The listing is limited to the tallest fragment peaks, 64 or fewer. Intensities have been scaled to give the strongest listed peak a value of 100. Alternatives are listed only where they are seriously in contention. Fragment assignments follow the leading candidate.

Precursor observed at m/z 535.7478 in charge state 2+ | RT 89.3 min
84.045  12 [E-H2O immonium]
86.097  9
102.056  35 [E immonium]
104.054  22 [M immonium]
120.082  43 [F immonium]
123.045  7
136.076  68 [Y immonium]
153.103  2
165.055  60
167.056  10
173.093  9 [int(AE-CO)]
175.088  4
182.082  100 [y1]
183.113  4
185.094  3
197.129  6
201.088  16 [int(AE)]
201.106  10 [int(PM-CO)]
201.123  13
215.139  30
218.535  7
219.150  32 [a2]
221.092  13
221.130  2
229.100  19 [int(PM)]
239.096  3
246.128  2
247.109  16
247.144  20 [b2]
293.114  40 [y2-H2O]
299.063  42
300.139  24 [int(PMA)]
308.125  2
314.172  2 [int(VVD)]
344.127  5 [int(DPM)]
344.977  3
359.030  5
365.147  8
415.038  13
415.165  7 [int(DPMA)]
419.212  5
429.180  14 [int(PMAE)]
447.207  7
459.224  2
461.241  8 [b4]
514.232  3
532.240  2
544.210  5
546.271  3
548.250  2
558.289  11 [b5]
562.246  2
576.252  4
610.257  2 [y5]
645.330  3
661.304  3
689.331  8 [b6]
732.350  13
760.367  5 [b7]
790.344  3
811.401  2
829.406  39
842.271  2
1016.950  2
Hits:
- FVVDPMAEY (secure, 99%)
Mods: none; Explained intensity: 58%; Bond coverage: 6 of 8; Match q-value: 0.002; Order not shown by the fragments: F1-V2, V3-D4

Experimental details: Sampled organism(s): Homo sapiens. Conditions of this sample: extract: MHC class I immunoprecipitated peptides. The peptides were measured without protease digestion. The experiment used orbitrap as its mass spectrometer.